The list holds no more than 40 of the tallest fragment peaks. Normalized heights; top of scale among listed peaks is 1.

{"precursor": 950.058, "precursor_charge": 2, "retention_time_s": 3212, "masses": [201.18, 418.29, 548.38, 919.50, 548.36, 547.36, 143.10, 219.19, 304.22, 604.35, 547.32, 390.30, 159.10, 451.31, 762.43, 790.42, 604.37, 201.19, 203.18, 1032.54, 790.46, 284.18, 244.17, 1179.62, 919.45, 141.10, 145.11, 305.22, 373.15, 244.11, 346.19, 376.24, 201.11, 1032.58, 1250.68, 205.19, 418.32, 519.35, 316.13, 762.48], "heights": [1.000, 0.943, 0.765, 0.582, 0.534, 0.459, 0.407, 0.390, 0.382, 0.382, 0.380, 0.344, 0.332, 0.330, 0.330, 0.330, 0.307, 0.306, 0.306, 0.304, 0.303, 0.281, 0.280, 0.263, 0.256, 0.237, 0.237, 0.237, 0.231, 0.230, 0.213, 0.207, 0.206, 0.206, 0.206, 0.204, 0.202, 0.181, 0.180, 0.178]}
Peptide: [iTRAQ8plex]-LEGWELFATPK[iTRAQ8plex] (confident, 98%)
PTMs: an iTRAQ 8-plex tag on the N-terminus and an iTRAQ 8-plex tag on K11 | Molecular formula: C76[13C]14H139N19[15N]2O23 | Calculated mass: 1898.0763 Da | Explained intensity: 32% | Organism: Rattus norvegicus | Observed mass: 1898.101 Da | Residues whose order the peaks leave open: E2-G3, W4-E5, P10-K11
Ion assignments:
m/z 548.38: y2
m/z 418.29: b1
m/z 604.37: b3
m/z 919.50: b5
m/z 1032.58: b6
m/z 1179.62: b7
m/z 1250.68: b8
m/z 390.30: a1
m/z 519.35: a2
m/z 159.10: immonium W
m/z 305.22: cleaved tag

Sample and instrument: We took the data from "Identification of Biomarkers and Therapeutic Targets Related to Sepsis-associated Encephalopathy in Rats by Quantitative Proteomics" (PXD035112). The sample originates from Rattus norvegicus. Conditions of this sample: strain: Sprague-Dawley; material: whole brain tissue; time: 24 h after surgery; mixed groups: cecal ligation and puncture sepsis and sham surgery. The digest was prepared with trypsin. These spectra were measured on TripleTOF 5600.